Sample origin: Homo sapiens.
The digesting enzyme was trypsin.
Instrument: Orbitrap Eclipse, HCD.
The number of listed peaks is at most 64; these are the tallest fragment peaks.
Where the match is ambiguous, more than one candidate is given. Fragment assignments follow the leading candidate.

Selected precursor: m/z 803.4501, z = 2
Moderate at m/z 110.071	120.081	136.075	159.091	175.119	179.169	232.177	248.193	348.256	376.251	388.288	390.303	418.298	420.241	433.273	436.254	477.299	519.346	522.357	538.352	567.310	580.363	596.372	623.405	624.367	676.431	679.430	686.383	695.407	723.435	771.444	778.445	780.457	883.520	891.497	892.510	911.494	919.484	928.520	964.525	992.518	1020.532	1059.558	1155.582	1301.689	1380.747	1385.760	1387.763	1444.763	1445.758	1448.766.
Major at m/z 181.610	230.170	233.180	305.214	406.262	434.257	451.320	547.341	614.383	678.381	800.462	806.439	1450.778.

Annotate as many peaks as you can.
  451.320 y1 +K(+304.21)
  614.383 y2 +Y
  800.462 y3 +W
  928.520 y4 +Q
  1059.558 y5 +M
  434.257 b1 +(+304.21)-E
  547.341 b2 +L
  678.381 b3 +M
  806.439 b4 +Q
  992.518 b5 +W
  1155.582 b6 +Y
  596.372 y2-H2O
  911.494 y4-NH3
  406.262 a1
  519.346 a2
  778.445 a4
  964.525 a5
  136.075 immonium Y
  159.091 immonium W
  305.214 intact tag

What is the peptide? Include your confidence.
(+304.21)-ELMQWYK(+304.21), 0.99
Probable co-eluting peptide: (+304.21)-TAFVGFVEK(+304.21), 2+, precursor 803.48. Ions: b2 477.299, y2 580.363, b3 624.367, y3 679.430, b4 723.435, b5 780.457, y5 883.520